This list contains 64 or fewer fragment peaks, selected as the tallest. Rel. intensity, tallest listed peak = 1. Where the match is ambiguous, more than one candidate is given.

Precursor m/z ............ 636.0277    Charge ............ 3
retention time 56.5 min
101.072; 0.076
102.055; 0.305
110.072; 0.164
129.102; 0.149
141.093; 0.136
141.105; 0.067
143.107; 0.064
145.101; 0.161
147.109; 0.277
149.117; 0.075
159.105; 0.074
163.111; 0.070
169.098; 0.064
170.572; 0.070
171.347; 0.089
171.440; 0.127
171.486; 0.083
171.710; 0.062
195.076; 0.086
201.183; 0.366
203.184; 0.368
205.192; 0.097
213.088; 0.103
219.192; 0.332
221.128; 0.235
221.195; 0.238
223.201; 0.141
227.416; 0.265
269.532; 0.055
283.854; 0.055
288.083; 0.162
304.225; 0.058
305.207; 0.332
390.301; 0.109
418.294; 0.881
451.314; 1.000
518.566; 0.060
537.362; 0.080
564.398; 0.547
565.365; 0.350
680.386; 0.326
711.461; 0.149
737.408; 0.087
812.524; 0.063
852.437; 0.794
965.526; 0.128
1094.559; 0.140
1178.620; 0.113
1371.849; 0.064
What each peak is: y(1)+ 451.314, y(2)+ 564.398, y(3)+ 711.461, b(1)+ 418.294, b(2)+ 565.365, b(3)+ 680.386, b(4)+ 737.408, b(5)+ 852.437, b(6)+ 965.526, b(7)+ 1094.559, a(1)+ 390.301, a(2)+ 537.362, Imm-E 102.055
Matches:
1) (itraq8)-LFN(deam)GDLETFIK(itraq8) | very high
Modified residues: an iTRAQ 8-plex tag on the N-terminus, deamidation on N3 and an iTRAQ 8-plex tag on K11
Calculated mass: 1905.0709 Da
Mass error: -5.0 ppm
Share of listed intensity explained: 49%
Cleavages seen: 10 of 10
Observed mass: 1905.061 Da
Stretches of unproven order: none

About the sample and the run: The sample was prepared from Capra hircus. The sample was digested using trypsin. Analysis was carried out on Q Exactive HF.